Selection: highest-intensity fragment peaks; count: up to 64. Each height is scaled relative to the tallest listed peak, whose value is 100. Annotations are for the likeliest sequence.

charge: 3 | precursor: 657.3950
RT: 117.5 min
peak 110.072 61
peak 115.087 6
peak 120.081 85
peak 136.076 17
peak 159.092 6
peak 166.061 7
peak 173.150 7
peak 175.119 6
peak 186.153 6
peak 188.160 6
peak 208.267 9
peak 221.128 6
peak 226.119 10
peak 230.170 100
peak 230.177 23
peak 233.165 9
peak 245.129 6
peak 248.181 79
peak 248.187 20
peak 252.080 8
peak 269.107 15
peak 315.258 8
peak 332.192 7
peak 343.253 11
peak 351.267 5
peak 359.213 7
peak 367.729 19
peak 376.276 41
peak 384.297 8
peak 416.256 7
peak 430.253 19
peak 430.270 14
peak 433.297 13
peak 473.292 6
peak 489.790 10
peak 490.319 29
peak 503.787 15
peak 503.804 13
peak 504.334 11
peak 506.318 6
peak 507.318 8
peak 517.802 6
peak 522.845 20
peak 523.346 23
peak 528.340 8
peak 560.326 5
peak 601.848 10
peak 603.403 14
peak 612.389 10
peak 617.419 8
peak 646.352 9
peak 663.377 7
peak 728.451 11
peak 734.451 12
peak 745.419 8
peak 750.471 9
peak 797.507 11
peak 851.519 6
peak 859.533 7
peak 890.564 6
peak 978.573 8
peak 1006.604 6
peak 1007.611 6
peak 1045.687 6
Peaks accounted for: imm(F) 120.08 | imm(Y) 136.08 | whole tag 230.17 | b3++ 332.19 | y1+ 376.28 | b5++ 430.25 | y2-NH3+ 473.29 | y2+ 490.32 | b6++ 503.79 | b7++ 560.33 | b8-H2O++ 601.85 | y3+ 603.40 | b3-NH3+ 646.35 | b3+ 663.38 | b4-NH3+ 745.42 | y4+ 750.47 | y5+ 851.52
Match: (+229.16)-RYNVPFLTFINK(+229.16) (confidence 0.99)
Calculated mass: 1969.1555 Da | Precursor mass error: +3.9 ppm | Explained intensity: 40% | Bond coverage: 8 of 11 | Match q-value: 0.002 | From protein: Elongation factor G, mitochondrial (GFM1, Q96RP9) | Protein positions: 164-175 | Measured neutral mass: 1969.163 Da

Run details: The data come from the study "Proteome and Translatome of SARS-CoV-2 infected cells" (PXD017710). The origin of the sample is Homo sapiens. Methanol/chloroform precipitation, urea lysis, LysC/trypsin digestion, C18 SepPak desalting, TMT labelling, pooling, high-pH reversed-phase fractionation (8 fractions); Q Exactive HF. Sample details: run type: fraction series; material: cells; fraction: 8. Proteolysis was carried out with trypsin. Instrument = Q Exactive HF; fragmentation = HCD.